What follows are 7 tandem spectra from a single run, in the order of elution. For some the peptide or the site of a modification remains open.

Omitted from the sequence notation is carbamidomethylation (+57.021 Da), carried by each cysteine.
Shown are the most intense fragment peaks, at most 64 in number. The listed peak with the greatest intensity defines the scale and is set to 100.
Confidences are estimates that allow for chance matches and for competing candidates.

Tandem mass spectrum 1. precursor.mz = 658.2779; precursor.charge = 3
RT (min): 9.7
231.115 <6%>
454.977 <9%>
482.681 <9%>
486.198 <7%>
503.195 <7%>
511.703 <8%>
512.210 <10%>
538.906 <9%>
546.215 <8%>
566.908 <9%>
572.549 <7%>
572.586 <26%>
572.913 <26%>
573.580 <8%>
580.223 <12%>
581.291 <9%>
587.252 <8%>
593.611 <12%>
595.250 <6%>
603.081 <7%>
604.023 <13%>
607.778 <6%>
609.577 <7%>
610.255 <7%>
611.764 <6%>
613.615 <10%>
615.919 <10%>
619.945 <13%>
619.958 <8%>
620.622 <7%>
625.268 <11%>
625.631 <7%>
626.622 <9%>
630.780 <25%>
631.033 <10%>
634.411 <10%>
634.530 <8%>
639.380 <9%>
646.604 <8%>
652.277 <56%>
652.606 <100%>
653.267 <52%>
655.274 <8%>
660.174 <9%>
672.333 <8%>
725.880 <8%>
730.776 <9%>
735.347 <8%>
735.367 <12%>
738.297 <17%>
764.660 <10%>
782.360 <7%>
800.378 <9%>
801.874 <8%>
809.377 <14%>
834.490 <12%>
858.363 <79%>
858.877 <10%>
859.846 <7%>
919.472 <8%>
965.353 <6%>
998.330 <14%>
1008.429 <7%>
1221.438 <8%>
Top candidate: QEPCAQHNGSEPAS[Phospho]PKR
Certainty: 0.85
Not ruled out: QEPCAQHNGS[Phospho]EPASPKR (confidence 0.05)
Bond coverage: 3 of 16
Neutral mass: 1971.812 Da
Ions assigned (first sequence):
mz,ion
503.195,b9-NH3++
511.703,b9++
546.215,b10-H2O++
572.586,y15+++
581.291,y11-H3PO4++
625.631,precursor-H3PO4+++
652.277,precursor-H2O+++
652.606,precursor-NH3+++
735.347,y6
738.297,b14-H3PO4++
809.377,y15-H3PO4++
858.363,y15++
1221.438,b11-NH3

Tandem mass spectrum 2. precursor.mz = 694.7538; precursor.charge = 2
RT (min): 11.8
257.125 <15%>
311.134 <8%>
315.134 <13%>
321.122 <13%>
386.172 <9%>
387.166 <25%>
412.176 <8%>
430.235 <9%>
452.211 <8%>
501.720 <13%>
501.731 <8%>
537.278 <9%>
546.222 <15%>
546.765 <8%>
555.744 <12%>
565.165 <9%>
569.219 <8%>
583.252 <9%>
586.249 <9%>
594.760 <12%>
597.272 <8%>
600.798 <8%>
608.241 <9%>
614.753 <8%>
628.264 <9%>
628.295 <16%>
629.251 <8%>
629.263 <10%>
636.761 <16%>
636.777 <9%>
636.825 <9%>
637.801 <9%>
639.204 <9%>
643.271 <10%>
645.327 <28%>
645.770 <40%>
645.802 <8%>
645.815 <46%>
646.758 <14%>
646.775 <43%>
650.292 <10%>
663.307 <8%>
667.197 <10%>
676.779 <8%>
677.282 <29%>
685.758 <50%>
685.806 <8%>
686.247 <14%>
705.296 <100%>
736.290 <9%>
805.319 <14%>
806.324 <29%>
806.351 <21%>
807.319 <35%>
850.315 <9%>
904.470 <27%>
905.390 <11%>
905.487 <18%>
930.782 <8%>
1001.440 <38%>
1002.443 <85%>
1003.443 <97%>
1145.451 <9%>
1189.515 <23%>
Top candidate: QASS[Phospho]ETPGCTDR
Certainty: 0.65
Not ruled out: QAS[Phospho]SETPGCTDR (confidence 0.25)
Neutral mass: 1387.493 Da
Ions assigned (first sequence):
mz,ion
546.222,y10-H3PO4++
565.165,b5-H2O
586.249,b6-H3PO4
608.241,y5
645.770,precursor-H3PO4++
667.197,b6-NH3
685.758,precursor-H2O++
686.247,precursor-NH3++
705.296,y6
806.351,y7

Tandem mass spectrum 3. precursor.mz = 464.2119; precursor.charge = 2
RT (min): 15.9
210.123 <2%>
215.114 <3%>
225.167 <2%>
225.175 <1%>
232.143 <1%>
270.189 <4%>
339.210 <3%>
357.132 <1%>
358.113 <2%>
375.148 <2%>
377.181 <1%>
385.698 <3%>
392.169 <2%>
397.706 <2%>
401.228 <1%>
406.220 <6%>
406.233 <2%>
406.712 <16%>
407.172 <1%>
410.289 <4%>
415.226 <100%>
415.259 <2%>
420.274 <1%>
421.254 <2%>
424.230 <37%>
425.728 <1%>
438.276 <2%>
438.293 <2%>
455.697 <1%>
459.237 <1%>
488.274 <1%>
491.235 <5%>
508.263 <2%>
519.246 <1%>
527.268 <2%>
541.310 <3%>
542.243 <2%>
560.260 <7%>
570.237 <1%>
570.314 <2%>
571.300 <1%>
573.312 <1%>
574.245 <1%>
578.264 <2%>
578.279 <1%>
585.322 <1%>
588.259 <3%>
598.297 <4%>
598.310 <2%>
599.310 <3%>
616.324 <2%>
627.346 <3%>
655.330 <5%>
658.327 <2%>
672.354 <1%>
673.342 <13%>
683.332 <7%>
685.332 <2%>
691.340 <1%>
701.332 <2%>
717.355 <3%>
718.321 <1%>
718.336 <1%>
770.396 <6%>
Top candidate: RLS[Phospho]VCGR
Certainty: 0.99
Bond coverage: 4 of 6
Neutral mass: 926.409 Da
Ions assigned:
mz,ion
215.114,y2-NH3
232.143,y2
270.189,b2
339.210,b3-H3PO4
375.148,y3-NH3
392.169,y3
415.226,precursor-H3PO4++
438.276,b4-H3PO4
455.697,precursor-NH3++
491.235,y4
560.260,y5-H3PO4
598.310,b5-H3PO4
655.330,b6-H3PO4
673.342,y6-H3PO4

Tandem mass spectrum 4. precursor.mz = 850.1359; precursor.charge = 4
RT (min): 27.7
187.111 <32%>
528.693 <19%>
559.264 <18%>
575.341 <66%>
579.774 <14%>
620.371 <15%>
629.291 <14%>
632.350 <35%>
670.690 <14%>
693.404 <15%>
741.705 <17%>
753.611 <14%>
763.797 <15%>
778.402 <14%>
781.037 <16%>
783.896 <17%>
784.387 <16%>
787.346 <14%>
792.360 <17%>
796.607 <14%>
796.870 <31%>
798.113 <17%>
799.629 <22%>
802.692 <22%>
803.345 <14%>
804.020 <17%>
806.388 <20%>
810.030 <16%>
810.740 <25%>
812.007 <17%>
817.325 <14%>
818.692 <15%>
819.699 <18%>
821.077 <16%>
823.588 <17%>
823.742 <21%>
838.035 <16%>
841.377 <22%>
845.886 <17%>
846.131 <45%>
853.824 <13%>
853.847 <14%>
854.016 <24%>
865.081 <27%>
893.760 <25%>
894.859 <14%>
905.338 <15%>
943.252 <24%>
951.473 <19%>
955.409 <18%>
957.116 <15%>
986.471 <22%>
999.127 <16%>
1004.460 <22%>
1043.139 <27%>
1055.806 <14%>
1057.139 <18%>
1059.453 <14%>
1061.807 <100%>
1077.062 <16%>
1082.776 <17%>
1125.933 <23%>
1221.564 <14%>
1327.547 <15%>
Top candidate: DVGDGSSTSSAGSGGS[Phospho]PDHHHHVPPPLLPPGPHK
Certainty: 0.10
Not ruled out: DVGDGS[Phospho]STSSAGSGGSPDHHHHVPPPLLPPGPHK (confidence 0.10); DVGDGSS[Phospho]TSSAGSGGSPDHHHHVPPPLLPPGPHK (confidence 0.10); DVGDGSSTSS[Phospho]AGSGGSPDHHHHVPPPLLPPGPHK (confidence 0.10)
Neutral mass: 3396.514 Da
Ions assigned (first sequence):
mz,ion
187.111,a2
575.341,y11++
632.350,y6
693.404,y13++
796.607,y32++++
845.886,precursor-NH3++++
846.131,precursor-NH3++++ isotope
893.760,y26+++
1004.460,y30+++
1061.807,y32+++

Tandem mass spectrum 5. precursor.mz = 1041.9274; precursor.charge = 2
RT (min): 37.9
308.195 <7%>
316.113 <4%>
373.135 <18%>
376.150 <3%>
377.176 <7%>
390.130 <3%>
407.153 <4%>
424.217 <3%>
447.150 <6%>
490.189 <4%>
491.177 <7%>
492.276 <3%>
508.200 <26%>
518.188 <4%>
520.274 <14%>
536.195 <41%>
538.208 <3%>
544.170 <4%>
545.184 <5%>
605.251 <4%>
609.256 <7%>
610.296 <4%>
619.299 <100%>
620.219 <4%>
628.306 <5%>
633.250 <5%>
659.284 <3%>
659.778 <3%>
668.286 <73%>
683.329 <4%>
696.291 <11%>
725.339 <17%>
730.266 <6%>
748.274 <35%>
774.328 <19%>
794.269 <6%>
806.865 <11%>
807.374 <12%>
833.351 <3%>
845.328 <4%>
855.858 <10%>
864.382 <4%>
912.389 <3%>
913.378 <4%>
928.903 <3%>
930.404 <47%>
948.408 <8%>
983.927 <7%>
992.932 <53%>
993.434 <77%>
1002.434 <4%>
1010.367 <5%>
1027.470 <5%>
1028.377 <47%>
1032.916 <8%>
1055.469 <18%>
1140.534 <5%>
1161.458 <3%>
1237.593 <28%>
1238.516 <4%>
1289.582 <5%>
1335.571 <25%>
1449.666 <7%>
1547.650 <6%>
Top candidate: GAEDYPDPPIPHSYS[Phospho]SDR
Certainty: 0.80
Not ruled out: GAEDYPDPPIPHSYSS[Phospho]DR (confidence 0.10); GAEDYPDPPIPHS[Phospho]YSSDR (confidence 0.05)
Neutral mass: 2081.840 Da
Ions assigned (first sequence):
mz,ion
308.195,int PPI
316.113,int AED
373.135,b4
376.150,int DYP
377.176,y3
491.177,int DYPD
508.200,a5
518.188,b5-H2O
520.274,int PDPPI
536.195,b5
544.170,y4
605.251,a6
609.256,y5-H3PO4
619.299,y11-H3PO4++
633.250,b6
659.284,y11-H2O++
659.778,y11-NH3++
668.286,y11++
696.291,y6-H3PO4
725.339,y13-H3PO4++
730.266,b7-H2O
748.274,b7
774.328,y13++
794.269,y6
806.865,y14-H3PO4++
807.374,y14-H3PO4++ isotope
833.351,y7-H3PO4
845.328,b8
855.858,y14++
864.382,y15-H3PO4++
913.378,y15++
928.903,y16-H3PO4++
930.404,y8-H3PO4
992.932,precursor-H3PO4++
993.434,precursor-H3PO4++ isotope
1010.367,y8-H2O
1027.470,a10
1028.377,y8
1032.916,precursor-H2O++
1055.469,b10
1140.534,y10-H3PO4
1237.593,y11-H3PO4
1238.516,y10
1289.582,b12
1335.571,y11
1449.666,y13-H3PO4
1547.650,y13

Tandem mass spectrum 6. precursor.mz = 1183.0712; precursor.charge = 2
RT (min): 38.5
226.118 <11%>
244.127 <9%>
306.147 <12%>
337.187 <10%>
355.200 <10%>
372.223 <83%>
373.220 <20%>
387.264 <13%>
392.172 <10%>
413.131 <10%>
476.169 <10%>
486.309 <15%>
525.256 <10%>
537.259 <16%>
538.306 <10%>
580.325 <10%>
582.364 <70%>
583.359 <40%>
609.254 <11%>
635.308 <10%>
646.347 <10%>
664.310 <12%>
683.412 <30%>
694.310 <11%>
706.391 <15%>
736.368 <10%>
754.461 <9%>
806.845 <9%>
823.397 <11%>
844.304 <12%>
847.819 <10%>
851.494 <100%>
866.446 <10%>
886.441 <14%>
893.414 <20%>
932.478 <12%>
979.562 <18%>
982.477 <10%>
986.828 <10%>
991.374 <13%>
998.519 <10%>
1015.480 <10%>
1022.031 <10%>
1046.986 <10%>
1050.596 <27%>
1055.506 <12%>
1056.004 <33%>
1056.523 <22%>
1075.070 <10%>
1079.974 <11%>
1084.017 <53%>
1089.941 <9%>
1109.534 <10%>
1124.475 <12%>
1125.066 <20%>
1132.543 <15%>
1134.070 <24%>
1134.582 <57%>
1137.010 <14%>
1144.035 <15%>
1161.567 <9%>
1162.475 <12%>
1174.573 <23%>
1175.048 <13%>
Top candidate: TPGPPSAQSS[Phospho]PIDAQPATPLPQK
Certainty: 0.95
Bond coverage: 12 of 22
Neutral mass: 2364.128 Da
Ions assigned:
mz,ion
226.118,int QP
355.200,y3-NH3
372.223,y3
537.259,b6
582.364,y5
683.412,y6
736.368,b8
823.397,b9
851.494,y8
979.562,y9
1046.986,y20-NH3++
1050.596,y10
1055.506,y20++
1084.017,y21++
1132.543,y22++
1134.070,precursor-H3PO4++
1134.582,precursor-H3PO4++ isotope
1174.573,precursor-NH3++

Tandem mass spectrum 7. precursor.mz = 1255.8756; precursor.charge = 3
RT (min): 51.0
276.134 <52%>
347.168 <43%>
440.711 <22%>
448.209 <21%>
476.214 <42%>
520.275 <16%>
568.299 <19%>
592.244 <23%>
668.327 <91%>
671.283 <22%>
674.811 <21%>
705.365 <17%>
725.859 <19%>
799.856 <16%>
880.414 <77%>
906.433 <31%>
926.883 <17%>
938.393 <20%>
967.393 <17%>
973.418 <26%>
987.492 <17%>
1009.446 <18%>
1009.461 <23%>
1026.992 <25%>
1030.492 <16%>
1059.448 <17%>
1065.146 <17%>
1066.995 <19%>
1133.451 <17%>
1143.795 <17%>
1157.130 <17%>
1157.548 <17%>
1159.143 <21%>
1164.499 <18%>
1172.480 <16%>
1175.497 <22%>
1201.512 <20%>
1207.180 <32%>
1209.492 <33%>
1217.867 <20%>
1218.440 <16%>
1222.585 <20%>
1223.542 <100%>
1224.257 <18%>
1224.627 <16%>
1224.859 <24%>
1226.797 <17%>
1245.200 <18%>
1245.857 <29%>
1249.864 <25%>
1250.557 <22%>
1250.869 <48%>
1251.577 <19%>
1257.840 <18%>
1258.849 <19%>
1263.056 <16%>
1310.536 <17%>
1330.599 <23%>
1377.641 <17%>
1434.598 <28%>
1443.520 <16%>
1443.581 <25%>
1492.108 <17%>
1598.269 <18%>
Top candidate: FQAEPYGLEDDTRS[Phospho]LAADDEGGPELEPDYGTATR
Certainty: 0.50
Not ruled out: FQAEPYGLEDDT[Phospho]RSLAADDEGGPELEPDYGTATR (confidence 0.30); FQAEPY[Phospho]GLEDDTRSLAADDEGGPELEPDYGTATR (confidence 0.05)
Neutral mass: 3764.605 Da
Ions assigned (first sequence):
mz,ion
276.134,b2
347.168,b3
440.711,y8++
476.214,b4
668.327,y6
674.811,y12++
880.414,y8
906.433,b8
938.393,y18-NH3++
973.418,y19-H2O++
1009.461,y9
1172.480,b21-NH3++
1209.492,b22++
1249.864,precursor-H2O+++
1251.577,y11
1434.598,b26-H2O++
1443.581,b26++
1492.108,b27++

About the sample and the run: Taxon: Homo sapiens. Proteins were proteolysed with trypsin. Acquisition was done on autoflex.